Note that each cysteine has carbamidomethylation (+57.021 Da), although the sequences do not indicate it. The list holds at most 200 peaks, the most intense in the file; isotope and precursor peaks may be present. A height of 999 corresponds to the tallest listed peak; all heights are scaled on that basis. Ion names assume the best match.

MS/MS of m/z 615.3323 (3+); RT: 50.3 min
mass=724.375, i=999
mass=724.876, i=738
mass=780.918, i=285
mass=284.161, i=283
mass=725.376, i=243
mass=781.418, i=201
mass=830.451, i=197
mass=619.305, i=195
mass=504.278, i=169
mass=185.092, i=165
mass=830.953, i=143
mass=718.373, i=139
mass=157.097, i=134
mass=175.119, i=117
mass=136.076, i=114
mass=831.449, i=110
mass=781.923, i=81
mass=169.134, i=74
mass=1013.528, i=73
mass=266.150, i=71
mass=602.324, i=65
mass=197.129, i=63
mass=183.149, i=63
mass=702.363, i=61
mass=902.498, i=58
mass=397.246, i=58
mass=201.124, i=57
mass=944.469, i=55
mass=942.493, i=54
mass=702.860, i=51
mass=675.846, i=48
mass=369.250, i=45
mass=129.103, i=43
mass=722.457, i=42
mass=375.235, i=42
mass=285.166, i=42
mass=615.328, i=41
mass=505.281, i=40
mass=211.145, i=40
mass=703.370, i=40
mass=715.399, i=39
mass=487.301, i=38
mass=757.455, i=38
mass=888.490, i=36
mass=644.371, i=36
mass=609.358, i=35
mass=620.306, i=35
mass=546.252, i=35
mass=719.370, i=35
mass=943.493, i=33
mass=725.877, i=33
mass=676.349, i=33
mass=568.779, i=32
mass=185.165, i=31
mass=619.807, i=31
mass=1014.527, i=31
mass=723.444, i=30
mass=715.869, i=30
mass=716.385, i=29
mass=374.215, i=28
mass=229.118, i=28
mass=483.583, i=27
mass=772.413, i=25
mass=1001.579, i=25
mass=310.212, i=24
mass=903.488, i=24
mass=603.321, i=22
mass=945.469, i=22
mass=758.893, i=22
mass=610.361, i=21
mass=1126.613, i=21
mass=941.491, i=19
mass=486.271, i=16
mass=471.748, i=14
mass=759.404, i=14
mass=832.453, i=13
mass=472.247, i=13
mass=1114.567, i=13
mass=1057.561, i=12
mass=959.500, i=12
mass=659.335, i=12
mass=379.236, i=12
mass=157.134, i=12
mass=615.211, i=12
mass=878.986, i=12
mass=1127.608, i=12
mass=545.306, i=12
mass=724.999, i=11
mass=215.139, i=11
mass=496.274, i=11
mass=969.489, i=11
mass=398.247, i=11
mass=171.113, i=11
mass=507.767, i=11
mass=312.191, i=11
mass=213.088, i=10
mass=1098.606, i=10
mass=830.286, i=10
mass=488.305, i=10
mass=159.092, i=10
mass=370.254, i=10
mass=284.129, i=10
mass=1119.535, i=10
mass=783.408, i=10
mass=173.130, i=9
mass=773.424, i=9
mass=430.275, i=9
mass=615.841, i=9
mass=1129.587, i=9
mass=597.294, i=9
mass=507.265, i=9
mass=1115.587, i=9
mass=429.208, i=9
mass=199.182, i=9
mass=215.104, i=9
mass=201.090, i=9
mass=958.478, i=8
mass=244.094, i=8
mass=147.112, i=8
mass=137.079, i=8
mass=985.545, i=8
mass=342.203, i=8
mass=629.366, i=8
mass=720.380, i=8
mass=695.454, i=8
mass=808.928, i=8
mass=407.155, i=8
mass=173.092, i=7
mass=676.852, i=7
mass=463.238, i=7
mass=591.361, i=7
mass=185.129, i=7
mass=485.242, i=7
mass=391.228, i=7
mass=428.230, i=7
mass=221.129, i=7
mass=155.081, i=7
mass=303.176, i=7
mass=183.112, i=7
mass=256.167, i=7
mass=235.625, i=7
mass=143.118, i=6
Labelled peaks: 175.119 (y1 +R); 375.235 (y3 +TV); 504.278 (y4 +E); 619.305 (y5 +D); 718.373 (y6 +V); 902.498 (y8 +AI); 568.779 (y10^2+ +PD[+21.9819]); 675.846 (y12^2+ +IT); 724.375 (y13^2+ +P); 780.918 (y14^2+ +L); 830.451 (y15^2+ +V); 878.986 (y16^2+ +P); 185.092 (b2 +SP); 284.161 (b3 +V); 397.246 (b4 +L); 942.493 (b9); 1013.528 (b10 +A); 1126.613 (b11 +I); 486.271 (y4-18); 1119.535 (y10-17); 266.150 (b3-18); 379.236 (b4-18); 157.097 (a2); 256.167 (a3); 369.250 (a4); 615.328 (precursor^3+); 157.134 (int(AI-28)); 169.134 (int(PV-28)); 173.130 (int(TV-28)); 183.112 (int(TV-18)); 183.149 (int(LP-28)); 185.129 (int(AI)); 197.129 (int(PV)); 201.124 (int(TV)); 211.145 (int(LP)); 215.104 (int(VD)); 215.139 (int(IT)); 310.212 (int(PVL)); 312.191 (int(PIT)); 407.155 (int(TPD[+21.9819]A)); 546.252 (int(PITPD[+21.9819])); 285.166 (b3 isotope); 370.254 (a4 isotope); 398.247 (b4 isotope); 505.281 (y4 isotope); 620.306 (y5 isotope); 676.349 (y12^2+ isotope); 676.852 (y12^2+ 2nd isotope); 724.876 (y13^2+ isotope); 725.376 (y13^2+ 2nd isotope); 725.877 (y13^2+ 3rd isotope); 781.418 (y14^2+ isotope); 781.923 (y14^2+ 2nd isotope); 830.953 (y15^2+ isotope); 831.449 (y15^2+ 2nd isotope); 943.493 (b9 isotope); 1014.527 (b10 isotope); 1127.608 (b11 isotope)
Top candidate: SPVLPITPDAIVDETVR with a sodium ion in place of a proton (+21.982 Da); the site is not settled (prob. 90%)

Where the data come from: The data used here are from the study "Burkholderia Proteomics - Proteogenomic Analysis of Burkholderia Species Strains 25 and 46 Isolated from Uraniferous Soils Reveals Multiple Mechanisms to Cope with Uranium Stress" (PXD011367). Sample origin: Burkholderia sp. H5.7(2011). Sample conditions: strain: SRS-46; genome: SAMN08567954; material: cells; treatment: untreated (no uranium); dose: 0 µM uranium; time: 1 day; medium: 4 M medium with 0.04% yeast extract. Peptides were generated by digestion with trypsin. For these measurements the instrument was Q Exactive.